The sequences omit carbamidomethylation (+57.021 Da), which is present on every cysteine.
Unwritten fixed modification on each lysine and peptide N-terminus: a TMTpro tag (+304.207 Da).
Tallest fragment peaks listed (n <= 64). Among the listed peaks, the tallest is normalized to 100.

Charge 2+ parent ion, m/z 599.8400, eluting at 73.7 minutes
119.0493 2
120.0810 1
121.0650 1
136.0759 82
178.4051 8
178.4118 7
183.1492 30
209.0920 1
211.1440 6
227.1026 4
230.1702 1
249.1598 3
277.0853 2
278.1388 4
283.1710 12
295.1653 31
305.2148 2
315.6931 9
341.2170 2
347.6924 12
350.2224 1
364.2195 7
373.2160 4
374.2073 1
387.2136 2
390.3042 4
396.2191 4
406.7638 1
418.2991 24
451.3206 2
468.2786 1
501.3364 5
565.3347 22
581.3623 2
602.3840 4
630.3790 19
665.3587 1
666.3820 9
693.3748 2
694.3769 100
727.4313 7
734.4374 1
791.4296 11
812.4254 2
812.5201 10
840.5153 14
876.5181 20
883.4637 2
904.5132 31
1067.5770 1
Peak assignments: y2 +YL at 295.1653, b1 +L at 418.2991, b2 +M(ox) at 565.3347, b3 +E at 694.3769, b4 +P at 791.4296, b5 +I at 904.5132, b6 +Y at 1067.5770, b2-CH4SO at 501.3364, b3-CH4SO at 630.3790, b4-CH4SO at 727.4313, b5-CH4SO at 840.5153, a1 at 390.3042, a3 at 666.3820, a5 at 876.5181, internal PI-CO at 183.1492, internal EP-H2O at 209.0920, internal PI at 211.1440, internal EP at 227.1026, internal M(ox)E at 277.0853, internal PIY at 374.2073, imm. Y at 136.0759, cleaved tag at 305.2148
Proposed peptide: LM(ox)EPIYL (0.99)
Chemical formula: C50[13C]7H92N8[15N]2O15S
Precursor mass error: +1.2 ppm
Cleavages seen: 6 of 6
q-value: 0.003
From protein: Elongation factor 2 (EEF2, P13639)
Protein positions: 740-746
Protein's organism: Homo sapiens
Order not shown by the fragments: none

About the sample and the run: Sample source (organism): Homo sapiens. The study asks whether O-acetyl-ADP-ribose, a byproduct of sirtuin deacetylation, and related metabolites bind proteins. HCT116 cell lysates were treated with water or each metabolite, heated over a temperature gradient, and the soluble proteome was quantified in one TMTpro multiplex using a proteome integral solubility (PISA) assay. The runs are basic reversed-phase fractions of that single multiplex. Conditions of this sample: strain: HCT116; material: cell lysate; extract: soluble fraction after 48-58 °C heat gradient; multiplexed treatments: water control, O-acetyl-ADP-ribose, ADP-ribose, nicotinamide, NAD, AMP (1 mM each). The digestion used trypsin. Mass spectrometer: Orbitrap Fusion Lumos. Fragmentation method: HCD.